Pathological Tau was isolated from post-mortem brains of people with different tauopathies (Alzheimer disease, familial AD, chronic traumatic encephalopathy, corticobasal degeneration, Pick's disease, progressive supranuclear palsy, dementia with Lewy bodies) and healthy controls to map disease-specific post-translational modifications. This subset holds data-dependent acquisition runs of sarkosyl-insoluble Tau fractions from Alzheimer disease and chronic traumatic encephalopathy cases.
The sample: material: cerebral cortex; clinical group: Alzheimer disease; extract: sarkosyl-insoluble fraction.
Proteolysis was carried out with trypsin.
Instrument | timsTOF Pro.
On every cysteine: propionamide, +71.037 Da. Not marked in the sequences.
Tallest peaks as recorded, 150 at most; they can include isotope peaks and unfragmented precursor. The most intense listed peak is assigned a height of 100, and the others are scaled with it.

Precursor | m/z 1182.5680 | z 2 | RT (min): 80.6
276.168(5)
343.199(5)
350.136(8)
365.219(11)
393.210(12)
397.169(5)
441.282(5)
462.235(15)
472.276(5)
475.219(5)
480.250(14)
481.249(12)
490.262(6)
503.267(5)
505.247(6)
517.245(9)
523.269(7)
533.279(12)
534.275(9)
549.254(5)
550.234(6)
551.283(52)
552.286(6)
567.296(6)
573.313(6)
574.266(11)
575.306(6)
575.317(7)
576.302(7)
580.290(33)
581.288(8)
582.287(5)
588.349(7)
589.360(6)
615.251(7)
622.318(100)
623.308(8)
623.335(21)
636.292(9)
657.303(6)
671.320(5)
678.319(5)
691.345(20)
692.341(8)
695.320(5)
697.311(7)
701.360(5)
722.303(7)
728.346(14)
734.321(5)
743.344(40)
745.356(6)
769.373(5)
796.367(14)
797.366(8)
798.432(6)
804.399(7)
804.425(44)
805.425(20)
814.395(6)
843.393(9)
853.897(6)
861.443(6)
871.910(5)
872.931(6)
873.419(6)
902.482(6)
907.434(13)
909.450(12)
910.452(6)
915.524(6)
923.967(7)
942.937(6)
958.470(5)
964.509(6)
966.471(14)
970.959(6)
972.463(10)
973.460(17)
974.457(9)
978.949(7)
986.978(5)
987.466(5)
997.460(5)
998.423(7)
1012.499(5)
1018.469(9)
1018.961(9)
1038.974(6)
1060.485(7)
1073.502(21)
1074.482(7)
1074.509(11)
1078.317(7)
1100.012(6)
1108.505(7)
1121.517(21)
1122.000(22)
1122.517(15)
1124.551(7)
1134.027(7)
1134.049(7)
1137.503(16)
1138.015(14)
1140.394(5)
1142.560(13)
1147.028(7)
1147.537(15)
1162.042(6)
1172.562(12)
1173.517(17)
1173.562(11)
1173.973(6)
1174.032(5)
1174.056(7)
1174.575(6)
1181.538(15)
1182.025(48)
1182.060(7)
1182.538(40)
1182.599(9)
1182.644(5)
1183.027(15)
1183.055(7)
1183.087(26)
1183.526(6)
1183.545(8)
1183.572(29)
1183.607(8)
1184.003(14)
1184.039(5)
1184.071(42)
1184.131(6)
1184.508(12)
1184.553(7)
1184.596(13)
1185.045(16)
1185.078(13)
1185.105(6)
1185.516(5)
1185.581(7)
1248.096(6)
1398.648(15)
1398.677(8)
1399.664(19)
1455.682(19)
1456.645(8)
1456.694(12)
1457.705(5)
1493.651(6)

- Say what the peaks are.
  internal-ALSA at 343.199 | a4 at 365.219 | b4 at 393.210 | b5-H2O at 462.235 | b5 at 480.250 | y4 at 523.269 | b6-H2O at 533.279 | b6 at 551.283 | b6 13C at 552.286 | y5 at 580.290 | y5 13C at 581.288 | y5 13C2 at 582.287 | b7 at 622.318 | y13^2 at 728.346 | y6 at 743.344 | b8 at 796.367 | b8 13C at 797.366 | y15^2 at 871.910 | y16^2 at 907.434 | b9 at 909.450 | b9 13C at 910.452 | y17^2 at 942.937 | b10 at 966.471 | y8 at 972.463 | y9 at 1073.502 | y9 13C at 1074.509 | y10 at 1172.562 | y10 13C at 1173.562 | y12 at 1398.677 | y13 at 1455.682 | y13 13C at 1456.694 | y13 13C2 at 1457.705

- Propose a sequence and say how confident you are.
  (pyro)-QPALSAACLGPEVTTQYGGQYR
Estimated probability: 0.99

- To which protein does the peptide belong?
  Acylamino-acid-releasing enzyme (APEH, P13798), residues 23 to 44.

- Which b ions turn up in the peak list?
  b4, b5, b6, b7, b8, b9 and b10.

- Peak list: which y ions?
  y4, y5, y6, y8, y9, y10, y12, y13, y15, y16 and y17.

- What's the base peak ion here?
  m/z 622.318 represents b7, namely the first 7 residues (QPALSAA), charge 1+.